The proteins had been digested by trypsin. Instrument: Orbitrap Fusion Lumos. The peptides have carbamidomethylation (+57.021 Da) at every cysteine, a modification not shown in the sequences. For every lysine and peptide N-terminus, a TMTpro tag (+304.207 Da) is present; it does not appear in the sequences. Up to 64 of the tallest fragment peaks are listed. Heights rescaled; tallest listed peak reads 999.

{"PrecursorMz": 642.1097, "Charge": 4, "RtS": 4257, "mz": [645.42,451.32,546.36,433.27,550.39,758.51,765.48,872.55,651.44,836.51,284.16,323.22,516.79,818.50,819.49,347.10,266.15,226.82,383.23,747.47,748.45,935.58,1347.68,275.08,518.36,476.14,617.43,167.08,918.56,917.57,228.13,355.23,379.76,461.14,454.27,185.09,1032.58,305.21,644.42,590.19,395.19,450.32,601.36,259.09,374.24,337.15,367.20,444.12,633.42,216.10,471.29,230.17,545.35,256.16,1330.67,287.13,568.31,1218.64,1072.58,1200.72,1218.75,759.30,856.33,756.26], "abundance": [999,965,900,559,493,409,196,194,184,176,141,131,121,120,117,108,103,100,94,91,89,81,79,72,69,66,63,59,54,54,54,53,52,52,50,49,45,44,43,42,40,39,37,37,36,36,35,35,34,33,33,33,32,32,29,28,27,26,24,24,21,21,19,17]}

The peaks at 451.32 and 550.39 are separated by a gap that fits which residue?
Delta = 99.07; match: valine (V) (residue mass 99.07).

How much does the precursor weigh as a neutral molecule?
Using (m/z − 1.00728) × 4, the mass is 2564.410 Da.

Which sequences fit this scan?
QIVLNCGEEPSVVANTVK 99%

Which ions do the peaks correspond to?
167.08 -> internal PS-18 | 185.09 -> internal PS | 216.10 -> internal NT | 228.13 -> internal LN | 259.09 -> internal EE | 266.15 -> internal PSV-18 | 275.08 -> internal NC | 284.16 -> internal PSV | 287.13 -> internal ANT | 305.21 -> intact tag | 347.10 -> internal CGE | 374.24 -> y(4)-18^2 | 383.23 -> internal PSVV | 433.27 -> b(1) | 451.32 -> y(1) | 454.27 -> internal PSVVA | 461.14 -> internal NCGE | 476.14 -> internal CGEE | 518.36 -> a(2) | 546.36 -> b(2) | 550.39 -> y(2) | 568.31 -> internal PSVVAN | 601.36 -> y(9)-17^2 | 617.43 -> a(3) | 633.42 -> y(3)-18 | 645.42 -> b(3) | 651.44 -> y(3) | 747.47 -> y(4)-18 | 748.45 -> y(4)-17 | 758.51 -> b(4) | 765.48 -> y(4) | 818.50 -> y(5)-18 | 819.49 -> y(5)-17 | 836.51 -> y(5) | 872.55 -> b(5) | 917.57 -> y(6)-18 | 918.56 -> y(6)-17 | 935.58 -> y(6) | 1032.58 -> b(6) | 1072.58 -> b(7)-17 | 1200.72 -> y(9)-18 | 1218.64 -> b(8) | 1330.67 -> b(9)-17 | 1347.68 -> b(9)

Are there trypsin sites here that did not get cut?
It has none.

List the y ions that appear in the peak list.
y1, y2, y3, y4, y5 and y6.